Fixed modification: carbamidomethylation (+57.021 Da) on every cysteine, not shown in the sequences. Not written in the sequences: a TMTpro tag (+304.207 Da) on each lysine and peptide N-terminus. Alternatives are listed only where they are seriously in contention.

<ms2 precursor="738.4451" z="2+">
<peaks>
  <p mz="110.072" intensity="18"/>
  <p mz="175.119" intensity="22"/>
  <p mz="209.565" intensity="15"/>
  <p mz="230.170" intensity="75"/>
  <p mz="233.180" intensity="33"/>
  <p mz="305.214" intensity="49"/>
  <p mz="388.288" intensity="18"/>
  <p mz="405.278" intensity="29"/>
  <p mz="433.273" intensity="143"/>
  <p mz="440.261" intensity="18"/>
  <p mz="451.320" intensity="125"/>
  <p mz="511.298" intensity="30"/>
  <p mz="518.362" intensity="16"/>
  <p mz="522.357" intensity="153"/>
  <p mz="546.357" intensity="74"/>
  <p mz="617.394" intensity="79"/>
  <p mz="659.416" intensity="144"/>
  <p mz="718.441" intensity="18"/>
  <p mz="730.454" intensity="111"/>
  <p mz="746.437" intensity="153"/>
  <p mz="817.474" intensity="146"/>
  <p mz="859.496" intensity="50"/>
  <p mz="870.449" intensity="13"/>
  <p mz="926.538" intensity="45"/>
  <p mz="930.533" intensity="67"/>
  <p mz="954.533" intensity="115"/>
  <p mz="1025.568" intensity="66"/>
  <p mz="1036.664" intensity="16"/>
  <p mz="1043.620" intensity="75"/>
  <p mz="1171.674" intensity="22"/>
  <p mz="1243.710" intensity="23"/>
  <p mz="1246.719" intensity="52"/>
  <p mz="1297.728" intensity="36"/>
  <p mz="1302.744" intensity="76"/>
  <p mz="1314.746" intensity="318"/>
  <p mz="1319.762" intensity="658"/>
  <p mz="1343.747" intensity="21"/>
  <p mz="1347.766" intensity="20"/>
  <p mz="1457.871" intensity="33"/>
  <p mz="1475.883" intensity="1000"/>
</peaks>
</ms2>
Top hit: QLAEAHAK (0.99)
Mods: only the fixed ones | Calculated monoisotopic mass: 1474.8753 Da | Error: +0.2 ppm | Backbone bonds with an ion: 7 of 7 | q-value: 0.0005 | Protein match: Plectin isoform X1 (LOC103048428, A0A9F3QTW4) | Observed mass: 1474.876 Da
Fragment assignments: imm. H at 110.072 | whole tag at 305.214 | a1 at 405.278 | b1 at 433.273 | y1 at 451.320 | a2 at 518.362 | y2 at 522.357 | b2 at 546.357 | b3 at 617.394 | y3 at 659.416 | a4 at 718.441 | y4 at 730.454 | b4 at 746.437 | b5 at 817.474 | y5 at 859.496 | a6 at 926.538 | y6 at 930.533 | b6 at 954.533 | b7 at 1025.568 | y7 at 1043.620 | parent at 1475.883

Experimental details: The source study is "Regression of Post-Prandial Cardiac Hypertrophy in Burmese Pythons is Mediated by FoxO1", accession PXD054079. The sample was taken from Python bivittatus. Protein digestion was performed with trypsin. The mass spectrometer used for acquisition was Q Exactive HF-X. Peaks come from MaxQuant's processed lists, in which most multiply charged fragments are given as 1+.